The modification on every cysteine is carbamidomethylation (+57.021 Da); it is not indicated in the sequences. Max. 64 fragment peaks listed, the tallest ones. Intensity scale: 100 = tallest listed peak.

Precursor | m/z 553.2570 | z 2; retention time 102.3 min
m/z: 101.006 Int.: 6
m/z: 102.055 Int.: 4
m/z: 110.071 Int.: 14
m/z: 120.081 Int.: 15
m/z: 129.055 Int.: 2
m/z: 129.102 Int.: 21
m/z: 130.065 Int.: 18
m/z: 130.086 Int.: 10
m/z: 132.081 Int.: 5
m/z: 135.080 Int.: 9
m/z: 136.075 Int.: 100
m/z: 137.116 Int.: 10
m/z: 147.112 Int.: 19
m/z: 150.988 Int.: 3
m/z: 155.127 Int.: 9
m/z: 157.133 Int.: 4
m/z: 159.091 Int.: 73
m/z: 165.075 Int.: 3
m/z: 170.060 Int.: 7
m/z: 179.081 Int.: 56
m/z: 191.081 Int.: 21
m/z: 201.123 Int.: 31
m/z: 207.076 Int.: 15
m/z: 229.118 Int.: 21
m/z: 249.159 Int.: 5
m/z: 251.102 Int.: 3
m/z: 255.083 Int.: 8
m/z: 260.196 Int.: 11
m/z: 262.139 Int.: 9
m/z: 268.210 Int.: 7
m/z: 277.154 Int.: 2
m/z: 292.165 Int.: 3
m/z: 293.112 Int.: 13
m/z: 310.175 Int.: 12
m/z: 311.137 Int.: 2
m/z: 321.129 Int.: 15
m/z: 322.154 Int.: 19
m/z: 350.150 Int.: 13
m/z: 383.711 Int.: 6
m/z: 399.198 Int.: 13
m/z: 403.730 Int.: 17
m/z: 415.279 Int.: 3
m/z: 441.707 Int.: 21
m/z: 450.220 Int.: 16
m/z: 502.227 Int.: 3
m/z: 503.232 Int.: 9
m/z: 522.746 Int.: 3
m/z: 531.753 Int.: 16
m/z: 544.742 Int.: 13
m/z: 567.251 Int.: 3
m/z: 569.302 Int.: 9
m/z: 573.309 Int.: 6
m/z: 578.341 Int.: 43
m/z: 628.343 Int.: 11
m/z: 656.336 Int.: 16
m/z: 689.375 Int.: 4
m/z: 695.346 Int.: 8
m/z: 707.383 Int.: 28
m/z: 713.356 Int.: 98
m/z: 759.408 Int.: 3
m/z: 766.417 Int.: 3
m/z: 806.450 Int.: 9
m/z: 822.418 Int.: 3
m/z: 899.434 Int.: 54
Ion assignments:
y_1+ 147.112
y_2+ 262.139
y_3+ 399.198
y_5+ 569.302
y_6+ 656.336
y_7+ 713.356
y_8+ 899.434
y_8++ 450.220
b_1+ 207.076
y_1-H2O+ 129.102
y_1-NH3+ 130.086
y_7-H2O+ 695.346
y_8-NH3++ 441.707
a_1+ 179.081
parent-NH3++ 544.742
imm. H 110.071
imm. Y 136.075
imm. W 159.091
Peptide call: [Carbamyl]-YWGSGLHDK
Est. probability: 0.99
Mods: carbamylation on the N-terminus; Formula: C50H68N14O15; Matched intensity: 56%; Backbone bonds with an ion: 7 of 8; Protein match: Serine/threonine-protein kinase VRK1 (VRK1, Q99986); Protein positions: 113-121; Precursor neutral mass: 1104.499 Da; Residues the ladder does not order: G5-L6

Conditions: The material is from Homo sapiens. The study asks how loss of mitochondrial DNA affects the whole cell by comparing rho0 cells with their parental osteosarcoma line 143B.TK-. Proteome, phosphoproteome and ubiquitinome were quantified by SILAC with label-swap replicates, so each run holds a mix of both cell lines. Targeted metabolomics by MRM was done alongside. Experimental condition: material: cells; strain: 143B.TK- and its rho0 derivative (mixed); method: SILAC labelling, Q Exactive; silac mix: rho0 cells versus parental 143B.TK- cells; fraction: pH 5. Enzyme: trypsin. The spectra were recorded with HCD fragmentation.